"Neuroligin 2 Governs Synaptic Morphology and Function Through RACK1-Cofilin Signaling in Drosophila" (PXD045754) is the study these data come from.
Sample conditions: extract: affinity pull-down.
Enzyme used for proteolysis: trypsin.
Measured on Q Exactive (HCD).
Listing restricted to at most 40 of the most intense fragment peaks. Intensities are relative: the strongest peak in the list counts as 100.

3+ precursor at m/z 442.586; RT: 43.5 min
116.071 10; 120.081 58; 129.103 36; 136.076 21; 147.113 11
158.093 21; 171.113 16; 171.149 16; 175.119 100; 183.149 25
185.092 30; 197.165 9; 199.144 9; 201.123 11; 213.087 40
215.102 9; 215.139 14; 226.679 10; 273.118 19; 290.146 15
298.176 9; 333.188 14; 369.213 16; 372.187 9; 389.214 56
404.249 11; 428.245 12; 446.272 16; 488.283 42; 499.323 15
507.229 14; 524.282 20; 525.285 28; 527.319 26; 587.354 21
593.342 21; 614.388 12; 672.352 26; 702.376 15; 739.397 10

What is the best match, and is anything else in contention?
1. KIADVPDVVVDR, 0.99

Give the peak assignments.
158.093: y1-NH3
175.119: y1
273.118: y2-NH3
290.146: y2
372.187: y3-NH3
389.214: y3
488.283: y4
499.323: a5
527.319: b5
587.354: y5
702.376: y6
739.397: b7

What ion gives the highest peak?
Assignment for m/z 175.119: y1, i.e. the last residue (R), charge 1+.

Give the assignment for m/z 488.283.
m/z: 488.283 | Ion: y4 | Description: the last 4 residues (VVDR), charge 1+

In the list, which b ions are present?
b5 and b7.

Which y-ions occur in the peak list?
y1, y2, y3, y4, y5 and y6.